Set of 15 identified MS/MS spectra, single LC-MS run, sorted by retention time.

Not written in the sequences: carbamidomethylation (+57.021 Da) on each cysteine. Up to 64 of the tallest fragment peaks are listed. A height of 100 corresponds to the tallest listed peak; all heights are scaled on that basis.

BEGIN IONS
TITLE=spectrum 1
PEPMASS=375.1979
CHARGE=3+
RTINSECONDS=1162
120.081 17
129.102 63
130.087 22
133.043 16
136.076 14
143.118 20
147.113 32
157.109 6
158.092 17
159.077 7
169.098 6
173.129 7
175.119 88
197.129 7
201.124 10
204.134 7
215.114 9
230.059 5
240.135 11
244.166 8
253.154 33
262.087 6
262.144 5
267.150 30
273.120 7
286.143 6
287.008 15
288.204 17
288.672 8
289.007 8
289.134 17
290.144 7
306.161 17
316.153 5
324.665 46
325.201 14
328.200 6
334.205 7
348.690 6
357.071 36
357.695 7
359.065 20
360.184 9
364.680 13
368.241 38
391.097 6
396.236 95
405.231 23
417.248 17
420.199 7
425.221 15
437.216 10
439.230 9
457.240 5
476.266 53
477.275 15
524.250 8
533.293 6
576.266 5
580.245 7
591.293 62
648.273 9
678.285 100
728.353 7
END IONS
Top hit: RPAAHDAVMR - secure
Mods: none | Precursor error: +0.2 ppm | Matched intensity: 47% | Residues whose order the peaks leave open: R1-A3
Matched peaks: 157.109 (y1-H2O+) | 158.092 (y1-NH3+) | 169.098 (int(PA)) | 175.119 (y1+) | 240.135 (int(PAA)) | 267.150 (b5++) | 286.143 (int(DAV)) | 289.134 (y2-NH3+) | 306.161 (y2+) | 316.153 (b6-NH3++) | 324.665 (b6++) | 325.201 (b3+) | 360.184 (b7++) | 364.680 (y6++) | 368.241 (a4+) | 396.236 (b4+) | 405.231 (y3+) | 476.266 (y4+) | 533.293 (b5+) | 591.293 (y5+) | 728.353 (y6+)

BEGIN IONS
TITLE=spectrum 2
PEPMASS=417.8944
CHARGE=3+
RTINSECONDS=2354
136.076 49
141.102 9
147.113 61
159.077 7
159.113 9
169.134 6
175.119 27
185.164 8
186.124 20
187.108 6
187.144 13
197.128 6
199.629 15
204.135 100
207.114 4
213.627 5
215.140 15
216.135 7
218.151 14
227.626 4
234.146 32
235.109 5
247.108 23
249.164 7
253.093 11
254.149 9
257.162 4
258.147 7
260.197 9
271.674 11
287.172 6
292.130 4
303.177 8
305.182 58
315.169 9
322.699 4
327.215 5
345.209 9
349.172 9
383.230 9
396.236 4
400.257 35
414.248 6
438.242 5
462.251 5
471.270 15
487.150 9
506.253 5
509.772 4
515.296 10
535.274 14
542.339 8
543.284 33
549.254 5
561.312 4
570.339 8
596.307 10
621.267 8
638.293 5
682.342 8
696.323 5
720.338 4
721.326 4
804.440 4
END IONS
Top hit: RAVSELSAYQK - secure
Mods: none | Precursor error: -0.4 ppm | Matched intensity: 23% | Taxon: Bombyx mori | Residues whose order the peaks leave open: R1-V3, S7-A8, Y9-Q10
Matched peaks: 136.076 (Imm-Y) | 147.113 (y1+) | 257.162 (y2-H2O+) | 258.147 (y2-NH3+) | 327.215 (b3+) | 396.236 (b4-H2O+) | 414.248 (b4+) | 438.242 (y3+) | 515.296 (a5+) | 543.284 (b5+) | 596.307 (y5+)

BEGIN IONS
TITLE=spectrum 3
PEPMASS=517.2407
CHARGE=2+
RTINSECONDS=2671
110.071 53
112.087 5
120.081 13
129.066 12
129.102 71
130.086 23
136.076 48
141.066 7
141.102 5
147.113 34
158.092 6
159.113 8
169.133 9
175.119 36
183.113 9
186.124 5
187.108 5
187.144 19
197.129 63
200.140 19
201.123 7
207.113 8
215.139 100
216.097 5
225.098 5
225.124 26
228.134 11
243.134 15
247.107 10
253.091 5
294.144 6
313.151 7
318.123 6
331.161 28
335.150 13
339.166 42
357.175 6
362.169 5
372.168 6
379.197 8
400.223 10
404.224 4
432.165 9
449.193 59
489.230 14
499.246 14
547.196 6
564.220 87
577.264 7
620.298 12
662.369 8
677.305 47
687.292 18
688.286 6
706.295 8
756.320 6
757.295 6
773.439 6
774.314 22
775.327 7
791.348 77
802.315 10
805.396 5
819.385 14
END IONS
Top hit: ELNLDNCR - secure
Mods: only the fixed ones | Precursor error: +1.0 ppm | Matched intensity: 48% | Residues whose order the peaks leave open: E1-L2
Matched peaks: 112.087 (Imm-R-NH3) | 158.092 (y1-NH3+) | 175.119 (y1+) | 200.140 (int(LN-CO)) | 215.139 (a2+) | 225.124 (b2-H2O+) | 228.134 (int(LN)) | 243.134 (b2+) | 318.123 (y2-NH3+) | 335.150 (y2+) | 339.166 (b3-H2O+) | 357.175 (b3+) | 432.165 (y3-NH3+) | 449.193 (y3+) | 547.196 (y4-NH3+) | 564.220 (y4+) | 677.305 (y5+) | 774.314 (y6-NH3+) | 791.348 (y6+)

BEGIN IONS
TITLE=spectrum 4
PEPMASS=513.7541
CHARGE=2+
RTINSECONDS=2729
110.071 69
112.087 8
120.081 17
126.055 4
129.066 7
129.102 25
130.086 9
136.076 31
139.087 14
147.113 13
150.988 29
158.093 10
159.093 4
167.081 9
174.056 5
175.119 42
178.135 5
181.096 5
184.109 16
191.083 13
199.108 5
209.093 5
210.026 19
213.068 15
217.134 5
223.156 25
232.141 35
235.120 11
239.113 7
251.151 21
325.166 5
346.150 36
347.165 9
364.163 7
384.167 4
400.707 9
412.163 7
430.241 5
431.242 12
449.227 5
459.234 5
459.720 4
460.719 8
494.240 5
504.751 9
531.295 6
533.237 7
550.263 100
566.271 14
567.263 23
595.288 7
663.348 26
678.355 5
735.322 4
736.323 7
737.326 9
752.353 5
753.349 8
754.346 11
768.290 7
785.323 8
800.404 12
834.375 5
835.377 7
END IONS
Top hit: EPHLPYDR - secure
Mods: none | Precursor error: +0.6 ppm | Matched intensity: 50% | Residues whose order the peaks leave open: P5-D7
Matched peaks: 110.071 (Imm-H) | 112.087 (Imm-R-NH3) | 136.076 (Imm-Y) | 158.093 (y1-NH3+) | 175.119 (y1+) | 199.108 (a2+) | 209.093 (b2-H2O+) | 223.156 (int(HL-CO)) | 235.120 (int(PH)) | 251.151 (int(HL)) | 346.150 (b3-H2O+) | 364.163 (b3+) | 400.707 (y6++) | 449.227 (y7++) | 459.234 (b4-H2O+) | 504.751 (parent-H2O++) | 533.237 (y4-NH3+) | 550.263 (y4+) | 663.348 (y5+) | 800.404 (y6+) | 834.375 (b7-H2O+)

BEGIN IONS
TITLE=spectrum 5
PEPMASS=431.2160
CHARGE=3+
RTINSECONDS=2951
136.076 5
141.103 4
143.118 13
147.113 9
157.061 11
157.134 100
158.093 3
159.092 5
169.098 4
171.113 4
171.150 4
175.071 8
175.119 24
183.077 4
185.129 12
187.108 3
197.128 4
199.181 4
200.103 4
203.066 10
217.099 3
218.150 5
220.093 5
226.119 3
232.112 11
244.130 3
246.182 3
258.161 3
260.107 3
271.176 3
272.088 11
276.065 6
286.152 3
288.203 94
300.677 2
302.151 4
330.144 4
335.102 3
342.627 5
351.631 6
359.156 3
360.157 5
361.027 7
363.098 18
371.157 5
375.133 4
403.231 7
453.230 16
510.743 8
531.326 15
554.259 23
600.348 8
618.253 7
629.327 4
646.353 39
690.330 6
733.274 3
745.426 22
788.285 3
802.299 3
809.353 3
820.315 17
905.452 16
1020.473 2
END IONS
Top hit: AISDCVDKDLR - secure
Mods: only the fixed ones | Precursor error: +1.8 ppm | Matched intensity: 69% | Taxon: Bombyx mori | Residues whose order the peaks leave open: A1-I2
Matched peaks: 157.134 (a2+) | 158.093 (y1-NH3+) | 175.071 (int(SD-CO)) | 175.119 (y1+) | 185.129 (b2+) | 203.066 (int(SD)) | 232.112 (int(CV-CO)) | 244.130 (int(DK)) | 260.107 (int(CV)) | 271.176 (y2-NH3+) | 276.065 (int(DC)) | 288.203 (y2+) | 359.156 (int(DKD)) | 363.098 (int(SDC)) | 375.133 (int(DCV)) | 403.231 (y3+) | 453.230 (y7++) | 510.743 (y8++) | 531.326 (y4+) | 554.259 (y9++) | 629.327 (y5-NH3+) | 646.353 (y5+) | 745.426 (y6+) | 905.452 (y7+) | 1020.473 (y8+)

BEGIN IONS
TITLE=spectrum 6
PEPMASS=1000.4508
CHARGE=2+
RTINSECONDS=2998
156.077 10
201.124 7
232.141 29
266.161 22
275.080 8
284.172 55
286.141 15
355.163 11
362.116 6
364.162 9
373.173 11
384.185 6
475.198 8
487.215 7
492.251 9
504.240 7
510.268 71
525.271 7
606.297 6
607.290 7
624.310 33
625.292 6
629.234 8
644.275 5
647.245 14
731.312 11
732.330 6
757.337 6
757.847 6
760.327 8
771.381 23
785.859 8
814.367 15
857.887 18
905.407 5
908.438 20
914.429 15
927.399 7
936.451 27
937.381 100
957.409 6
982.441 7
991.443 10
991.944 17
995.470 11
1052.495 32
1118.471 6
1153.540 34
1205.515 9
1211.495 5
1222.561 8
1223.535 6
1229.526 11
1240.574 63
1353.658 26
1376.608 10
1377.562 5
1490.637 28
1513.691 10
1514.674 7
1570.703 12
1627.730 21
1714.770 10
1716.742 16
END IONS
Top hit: GDLSGGCLSTGSHFNPEHK - secure
Mods: only the fixed ones | Precursor error: +0.8 ppm | Matched intensity: 70% | Taxon: Bombyx mori | Residues whose order the peaks leave open: G1-D2, P16-E17
Matched peaks: 201.124 (int(LS)) | 266.161 (y2-H2O+) | 275.080 (int(GGC)) | 284.172 (y2+) | 286.141 (b3+) | 355.163 (b4-H2O+) | 362.116 (int(SGGC)) | 364.162 (int(PEH)) | 373.173 (b4+) | 487.215 (b6+) | 510.268 (y4+) | 606.297 (y5-H2O+) | 607.290 (y5-NH3+) | 624.310 (y5+) | 629.234 (b7-H2O+) | 647.245 (b7+) | 760.327 (b8+) | 771.381 (y6+) | 785.859 (y14++) | 814.367 (y15++) | 857.887 (y16++) | 908.438 (y7+) | 914.429 (y17++) | 927.399 (b18++) | 991.443 (parent-H2O++) | 991.944 (parent-NH3++) | 995.470 (y8+) | 1052.495 (y9+) | 1153.540 (y10+) | 1222.561 (y11-H2O+) | 1223.535 (y11-NH3+) | 1229.526 (b13+) | 1240.574 (y11+) | 1353.658 (y12+) | 1490.637 (b15+) | 1513.691 (y13+) | 1570.703 (y14+) | 1627.730 (y15+) | 1714.770 (y16+) | 1716.742 (b17+)

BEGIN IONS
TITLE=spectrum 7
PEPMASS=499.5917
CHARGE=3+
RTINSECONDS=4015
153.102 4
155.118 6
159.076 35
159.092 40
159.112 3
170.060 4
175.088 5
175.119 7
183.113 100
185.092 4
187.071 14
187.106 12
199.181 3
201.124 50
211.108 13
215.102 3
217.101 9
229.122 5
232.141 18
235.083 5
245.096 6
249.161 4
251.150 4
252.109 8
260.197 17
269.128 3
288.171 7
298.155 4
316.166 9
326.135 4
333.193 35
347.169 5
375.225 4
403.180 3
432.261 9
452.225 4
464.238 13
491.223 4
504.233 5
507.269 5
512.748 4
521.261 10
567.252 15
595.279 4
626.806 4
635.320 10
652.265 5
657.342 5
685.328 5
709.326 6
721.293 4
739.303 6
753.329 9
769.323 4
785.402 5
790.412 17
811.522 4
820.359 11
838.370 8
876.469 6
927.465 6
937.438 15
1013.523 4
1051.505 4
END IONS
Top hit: DASPLHSSEVVDLK - probable
Mods: none | Precursor error: +1.0 ppm | Matched intensity: 13% | Residues whose order the peaks leave open: D1-A2, S3-L5, S7-V11, L13-K14
Matched peaks: 159.076 (a2+) | 187.071 (b2+) | 260.197 (y2+) | 375.225 (y3+) | 507.269 (y9++) | 876.469 (y8+) | 1013.523 (y9+)

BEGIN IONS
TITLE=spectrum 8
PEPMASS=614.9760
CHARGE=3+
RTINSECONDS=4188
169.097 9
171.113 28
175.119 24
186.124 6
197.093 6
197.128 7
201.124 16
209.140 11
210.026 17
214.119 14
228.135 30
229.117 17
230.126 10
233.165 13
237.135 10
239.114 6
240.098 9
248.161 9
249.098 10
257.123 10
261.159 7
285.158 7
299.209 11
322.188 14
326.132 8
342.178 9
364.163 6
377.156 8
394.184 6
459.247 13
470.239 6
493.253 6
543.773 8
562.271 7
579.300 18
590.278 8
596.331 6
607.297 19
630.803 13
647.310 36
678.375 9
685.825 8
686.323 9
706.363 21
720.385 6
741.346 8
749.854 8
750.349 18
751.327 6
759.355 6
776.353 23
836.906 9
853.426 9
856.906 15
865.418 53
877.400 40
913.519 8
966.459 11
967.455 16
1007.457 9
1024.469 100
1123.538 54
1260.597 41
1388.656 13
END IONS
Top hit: IGGVQQHVFTEGMHFR - secure
Mods: none | Precursor error: +3.6 ppm | Matched intensity: 66% | Taxon: Bombyx mori | Residues whose order the peaks leave open: V4-Q5, G12-M13
Matched peaks: 171.113 (b2+) | 175.119 (y1+) | 209.140 (int(HV-CO)) | 214.119 (int(GGV)) | 228.135 (b3+) | 230.126 (y3++) | 237.135 (int(HV)) | 257.123 (int(QQ)) | 285.158 (int(GVQ)) | 322.188 (y2+) | 342.178 (int(GGVQ)) | 394.184 (int(QQH)) | 459.247 (y3+) | 493.253 (int(VQQH)) | 562.271 (y9++) | 630.803 (y10++) | 647.310 (y5+) | 685.825 (y11-H2O++) | 686.323 (y11-NH3++) | 720.385 (b7+) | 749.854 (y12-H2O++) | 750.349 (y12-NH3++) | 776.353 (y6+) | 836.906 (y14++) | 856.906 (y15-NH3++) | 865.418 (y15++) | 877.400 (y7+) | 1024.469 (y8+) | 1123.538 (y9+) | 1260.597 (y10+) | 1388.656 (y11+)

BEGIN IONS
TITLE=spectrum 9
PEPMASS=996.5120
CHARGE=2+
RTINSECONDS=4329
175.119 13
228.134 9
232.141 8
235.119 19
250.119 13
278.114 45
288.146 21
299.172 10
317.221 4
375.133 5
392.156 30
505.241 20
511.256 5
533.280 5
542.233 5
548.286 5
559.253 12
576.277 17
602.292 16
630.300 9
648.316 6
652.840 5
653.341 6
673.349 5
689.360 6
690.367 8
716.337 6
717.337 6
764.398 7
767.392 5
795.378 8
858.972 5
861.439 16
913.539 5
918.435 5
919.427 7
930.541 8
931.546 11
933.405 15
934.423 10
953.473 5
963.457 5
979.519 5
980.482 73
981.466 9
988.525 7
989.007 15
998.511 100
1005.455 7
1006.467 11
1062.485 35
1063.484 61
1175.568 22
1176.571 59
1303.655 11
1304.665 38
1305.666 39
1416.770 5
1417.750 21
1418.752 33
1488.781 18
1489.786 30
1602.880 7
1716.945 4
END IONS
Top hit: NYNLALKLGSTTNPSNER - secure
Mods: none | Precursor error: +1.1 ppm | Matched intensity: 28% | Residues whose order the peaks leave open: N1-Y2, P14-E17
Matched peaks: 175.119 (y1+) | 250.119 (a2+) | 278.114 (b2+) | 299.172 (int(NLA)) | 375.133 (b3-NH3+) | 392.156 (b3+) | 505.241 (b4+) | 548.286 (a5+) | 559.253 (b5-NH3+) | 576.277 (b5+) | 602.292 (y5+) | 689.360 (b6+) | 716.337 (y6+) | 918.435 (y8+) | 930.541 (b8+) | 1005.455 (y9+) | 1062.485 (y10+) | 1175.568 (y11+) | 1303.655 (y12+)

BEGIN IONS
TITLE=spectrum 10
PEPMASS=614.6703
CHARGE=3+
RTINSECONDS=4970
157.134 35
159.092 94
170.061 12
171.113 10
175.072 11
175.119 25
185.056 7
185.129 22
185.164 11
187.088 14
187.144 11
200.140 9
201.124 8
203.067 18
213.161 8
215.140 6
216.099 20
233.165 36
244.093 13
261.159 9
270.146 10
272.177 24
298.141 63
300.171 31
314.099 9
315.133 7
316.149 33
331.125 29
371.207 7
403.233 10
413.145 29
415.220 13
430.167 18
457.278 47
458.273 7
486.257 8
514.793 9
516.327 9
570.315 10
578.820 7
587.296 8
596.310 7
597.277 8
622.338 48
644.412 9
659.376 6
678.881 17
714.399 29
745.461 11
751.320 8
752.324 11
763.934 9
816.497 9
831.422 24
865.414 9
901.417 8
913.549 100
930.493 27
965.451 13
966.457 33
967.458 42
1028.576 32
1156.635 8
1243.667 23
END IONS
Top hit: DSLVAISQDPATKIVER - secure
Mods: none | Precursor error: -0.2 ppm | Matched intensity: 57% | Residues whose order the peaks leave open: D1-S2, K13-I14, V15-E16
Matched peaks: 157.134 (int(AI-CO)) | 171.113 (int(VA)) | 175.072 (a2+) | 175.119 (y1+) | 185.056 (b2-H2O+) | 185.129 (int(AI)) | 185.164 (int(LV-CO)) | 201.124 (int(SL)) | 203.067 (b2+) | 213.161 (int(LV)) | 216.099 (int(SQ)) | 244.093 (int(QD)) | 270.146 (int(PAT)) | 298.141 (b3-H2O+) | 316.149 (b3+) | 331.125 (int(SQD)) | 403.233 (y3+) | 415.220 (b4+) | 457.278 (y8++) | 486.257 (b5+) | 514.793 (y9++) | 578.820 (y10++) | 622.338 (y11++) | 644.412 (y5+) | 678.881 (y12++) | 714.399 (y13++) | 745.461 (y6+) | 763.934 (y14++) | 816.497 (y7+) | 913.549 (y8+) | 1028.576 (y9+) | 1156.635 (y10+) | 1243.667 (y11+)

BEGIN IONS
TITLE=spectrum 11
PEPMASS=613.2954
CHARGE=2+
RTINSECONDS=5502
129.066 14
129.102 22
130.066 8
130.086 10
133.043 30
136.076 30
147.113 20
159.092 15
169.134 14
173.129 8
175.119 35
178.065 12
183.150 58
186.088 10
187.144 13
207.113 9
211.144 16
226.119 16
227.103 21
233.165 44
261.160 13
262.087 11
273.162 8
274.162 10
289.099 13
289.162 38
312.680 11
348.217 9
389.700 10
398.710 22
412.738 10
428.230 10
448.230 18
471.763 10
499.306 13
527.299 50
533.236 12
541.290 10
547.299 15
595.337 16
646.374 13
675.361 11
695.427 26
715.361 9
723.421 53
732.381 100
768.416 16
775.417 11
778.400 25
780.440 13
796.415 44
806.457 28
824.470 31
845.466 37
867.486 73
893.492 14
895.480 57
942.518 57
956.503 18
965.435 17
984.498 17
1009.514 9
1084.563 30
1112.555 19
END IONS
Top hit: DTSFEQLVMR - probable
Mods: none | Precursor error: -3.8 ppm | Matched intensity: 5% | Taxon: Bombyx mori | Residues whose order the peaks leave open: D1-T2, S3-F4, Q6-M9
Matched peaks: 175.119 (y1+) | 646.374 (y5+) | 775.417 (y6+) | 1009.514 (y8+)

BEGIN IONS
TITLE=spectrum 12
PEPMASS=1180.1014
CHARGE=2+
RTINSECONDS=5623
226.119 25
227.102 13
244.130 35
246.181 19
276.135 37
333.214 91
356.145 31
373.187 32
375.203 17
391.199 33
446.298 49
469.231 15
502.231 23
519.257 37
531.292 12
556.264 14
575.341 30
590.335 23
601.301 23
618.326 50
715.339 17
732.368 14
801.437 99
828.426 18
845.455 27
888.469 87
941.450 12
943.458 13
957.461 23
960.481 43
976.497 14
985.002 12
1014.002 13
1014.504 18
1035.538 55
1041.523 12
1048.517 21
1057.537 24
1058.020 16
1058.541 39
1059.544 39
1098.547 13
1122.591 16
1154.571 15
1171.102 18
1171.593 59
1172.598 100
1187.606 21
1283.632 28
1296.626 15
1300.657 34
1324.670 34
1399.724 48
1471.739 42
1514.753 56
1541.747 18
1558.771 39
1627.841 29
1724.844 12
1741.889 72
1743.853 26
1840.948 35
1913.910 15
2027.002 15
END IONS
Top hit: DKFQVNLDVQHFSPEEISVK - secure
Mods: none | Precursor error: +1.1 ppm | Matched intensity: 92% | Residues whose order the peaks leave open: P14-E15, V19-K20
Matched peaks: 226.119 (b2-H2O+) | 227.102 (b2-NH3+) | 244.130 (b2+) | 246.181 (y2+) | 276.135 (int(FQ)) | 333.214 (y3+) | 356.145 (int(PEE)) | 373.187 (b3-H2O+) | 375.203 (int(FQV)) | 391.199 (b3+) | 446.298 (y4+) | 469.231 (int(PEEI)) | 502.231 (b4-NH3+) | 519.257 (b4+) | 556.264 (int(PEEIS)) | 575.341 (y5+) | 590.335 (a5+) | 601.301 (b5-NH3+) | 618.326 (b5+) | 715.339 (b6-NH3+) | 732.368 (b6+) | 801.437 (y7+) | 845.455 (b7+) | 888.469 (y8+) | 943.458 (b8-NH3+) | 957.461 (b16++) | 960.481 (b8+) | 976.497 (y17-NH3++) | 985.002 (y17++) | 1014.002 (b17++) | 1014.504 (b17++ M+1) | 1035.538 (y9+) | 1048.517 (b18-H2O++) | 1058.541 (y18++) | 1059.544 (b9+) | 1122.591 (y19++) | 1171.102 (parent-H2O++) | 1171.593 (parent-NH3++) | 1172.598 (y10+) | 1187.606 (b10+) | 1283.632 (y11-NH3+) | 1300.657 (y11+) | 1324.670 (b11+) | 1399.724 (y12+) | 1471.739 (b12+) | 1514.753 (y13+) | 1541.747 (b13-NH3+) | 1558.771 (b13+) | 1627.841 (y14+) | 1724.844 (y15-NH3+) | 1741.889 (y15+) | 1840.948 (y16+) | 1913.910 (b16+) | 2027.002 (b17+)

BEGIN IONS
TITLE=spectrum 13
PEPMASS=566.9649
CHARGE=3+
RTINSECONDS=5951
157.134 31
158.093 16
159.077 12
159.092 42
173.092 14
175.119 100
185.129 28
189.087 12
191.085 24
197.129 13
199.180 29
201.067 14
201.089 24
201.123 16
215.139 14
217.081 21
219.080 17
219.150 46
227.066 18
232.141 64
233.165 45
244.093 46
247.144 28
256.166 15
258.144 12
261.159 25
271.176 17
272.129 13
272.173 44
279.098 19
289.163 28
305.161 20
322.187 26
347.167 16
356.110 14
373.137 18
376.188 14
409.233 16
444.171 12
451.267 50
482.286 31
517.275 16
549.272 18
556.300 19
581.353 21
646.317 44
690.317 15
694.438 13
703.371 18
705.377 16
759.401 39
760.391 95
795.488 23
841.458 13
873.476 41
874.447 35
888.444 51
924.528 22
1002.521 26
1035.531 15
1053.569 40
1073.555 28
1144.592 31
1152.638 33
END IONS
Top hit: MSATGVVEETLVHIGR - secure
Mods: none | Precursor error: -2.5 ppm | Matched intensity: 31% | Residues whose order the peaks leave open: M1-S2, A3-V6, H13-I14
Matched peaks: 158.093 (y1-NH3+) | 175.119 (y1+) | 191.085 (a2+) | 201.067 (b2-H2O+) | 219.080 (b2+) | 232.141 (y2+) | 256.166 (int(GVV)) | 258.144 (int(TGV)) | 451.267 (int(TLVH)) | 482.286 (y4+) | 581.353 (y5+) | 646.317 (b7+) | 694.438 (y6+) | 795.488 (y7+) | 924.528 (y8+) | 1053.569 (y9+) | 1152.638 (y10+)

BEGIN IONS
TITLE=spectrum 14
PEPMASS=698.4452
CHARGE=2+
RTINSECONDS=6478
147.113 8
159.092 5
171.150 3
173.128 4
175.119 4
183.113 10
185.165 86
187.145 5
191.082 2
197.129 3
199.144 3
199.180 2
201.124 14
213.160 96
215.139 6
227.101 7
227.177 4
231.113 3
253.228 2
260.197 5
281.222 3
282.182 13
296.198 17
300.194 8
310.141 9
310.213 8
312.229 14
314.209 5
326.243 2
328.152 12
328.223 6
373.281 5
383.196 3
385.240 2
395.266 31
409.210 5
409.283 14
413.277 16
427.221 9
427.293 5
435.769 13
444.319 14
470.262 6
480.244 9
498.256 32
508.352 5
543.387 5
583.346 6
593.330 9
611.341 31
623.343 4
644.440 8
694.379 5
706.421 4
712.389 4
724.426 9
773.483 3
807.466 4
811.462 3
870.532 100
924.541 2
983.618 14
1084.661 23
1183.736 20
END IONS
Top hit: IVVTLPETVAIIK - secure
Mods: none | Precursor error: +0.7 ppm | Matched intensity: 82% | Taxon: Bombyx mori | Residues whose order the peaks leave open: I1-V2
Matched peaks: 147.113 (y1+) | 171.150 (int(VV-CO)) | 173.128 (int(VT-CO)) | 183.113 (int(VT-H2O)) | 185.165 (a2+) | 187.145 (int(TL-CO)) | 197.129 (int(TL-H2O)) | 199.144 (int(VV)) | 199.180 (int(II-CO)) | 201.124 (int(VT)) | 213.160 (b2+) | 215.139 (int(TL)) | 227.101 (int(PE)) | 227.177 (int(II)) | 260.197 (y2+) | 282.182 (int(VVT-H2O)) | 300.194 (int(VVT)) | 310.141 (int(PET-H2O)) | 312.229 (b3+) | 314.209 (y6-NH3++) | 328.152 (int(PET)) | 373.281 (y3+) | 395.266 (b4-H2O+) | 413.277 (b4+) | 427.221 (int(PETV)) | 427.293 (y4-NH3+) | 435.769 (y8++) | 444.319 (y4+) | 498.256 (int(PETVA)) | 508.352 (b5-H2O+) | 543.387 (y5+) | 611.341 (int(PETVAI)) | 644.440 (y6+) | 773.483 (y7+) | 870.532 (y8+) | 983.618 (y9+) | 1084.661 (y10+) | 1183.736 (y11+)

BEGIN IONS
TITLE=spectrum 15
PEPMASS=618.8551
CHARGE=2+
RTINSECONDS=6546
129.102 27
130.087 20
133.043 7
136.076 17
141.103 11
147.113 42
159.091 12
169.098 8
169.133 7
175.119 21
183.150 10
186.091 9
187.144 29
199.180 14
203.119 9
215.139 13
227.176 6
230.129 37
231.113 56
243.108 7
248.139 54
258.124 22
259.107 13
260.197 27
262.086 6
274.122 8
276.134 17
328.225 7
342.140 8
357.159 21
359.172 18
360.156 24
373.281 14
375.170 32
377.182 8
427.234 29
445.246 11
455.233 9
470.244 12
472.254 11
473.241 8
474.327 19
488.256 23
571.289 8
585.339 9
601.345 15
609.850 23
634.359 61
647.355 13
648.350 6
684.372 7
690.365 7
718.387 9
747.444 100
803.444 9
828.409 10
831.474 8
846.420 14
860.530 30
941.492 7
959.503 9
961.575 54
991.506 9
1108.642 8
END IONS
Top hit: QFTIICTLLK - secure
Mods: only the fixed ones | Precursor error: +0.7 ppm | Matched intensity: 68% | Residues whose order the peaks leave open: none
Matched peaks: 129.102 (y1-H2O+) | 130.087 (y1-NH3+) | 133.043 (Imm-C(cam)) | 147.113 (y1+) | 187.144 (int(TI-CO)) | 199.180 (int(II-CO)) | 215.139 (int(TI)) | 227.176 (int(II)) | 248.139 (a2+) | 258.124 (b2-H2O+) | 259.107 (b2-NH3+) | 260.197 (y2+) | 262.086 (int(CT)) | 274.122 (int(IC)) | 276.134 (b2+) | 328.225 (int(TII)) | 357.159 (int(ICT-H2O)) | 359.172 (b3-H2O+) | 360.156 (b3-NH3+) | 373.281 (y3+) | 375.170 (int(ICT)) | 377.182 (b3+) | 472.254 (b4-H2O+) | 473.241 (b4-NH3+) | 474.327 (y4+) | 488.256 (int(TIIC)) | 585.339 (b5-H2O+) | 609.850 (parent-H2O++) | 634.359 (y5+) | 747.444 (y6+) | 846.420 (b7-H2O+) | 860.530 (y7+) | 959.503 (b8-H2O+) | 961.575 (y8+) | 1108.642 (y9+)

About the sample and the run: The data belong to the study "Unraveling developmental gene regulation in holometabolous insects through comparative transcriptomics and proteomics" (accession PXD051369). Sample: Bombyx mori. Enzymatic digestion was performed using trypsin. Precursors were fragmented using HCD; instrument: Orbitrap Exploris 480.